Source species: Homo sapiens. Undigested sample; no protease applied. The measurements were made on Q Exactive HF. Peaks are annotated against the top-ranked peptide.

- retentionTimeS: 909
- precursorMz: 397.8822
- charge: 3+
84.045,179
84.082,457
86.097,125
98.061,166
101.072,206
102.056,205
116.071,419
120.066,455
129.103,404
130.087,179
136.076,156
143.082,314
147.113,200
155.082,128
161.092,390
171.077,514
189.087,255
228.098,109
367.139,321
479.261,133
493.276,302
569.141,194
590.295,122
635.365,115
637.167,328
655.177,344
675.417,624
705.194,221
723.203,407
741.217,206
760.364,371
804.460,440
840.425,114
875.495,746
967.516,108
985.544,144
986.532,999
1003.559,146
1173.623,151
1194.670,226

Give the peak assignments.
y1 +K = 147.11; y6 = 675.42; y7 +E = 804.46; y8 +A = 875.50; y9 +Q = 1003.56; b2 +ST = 189.09; y1-H2O = 129.10; y1-NH3 = 130.09; y9-H2O = 985.54; y9-NH3 = 986.53; y9-H2O++ = 493.28; b2-H2O = 171.08; a2 = 161.09; immonium E-H2O = 84.05; immonium K-NH3 = 84.08; immonium L/I = 86.10; immonium Q = 101.07; immonium E = 102.06

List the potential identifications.
STQAEGTRTLK
Assignment confidence: 99%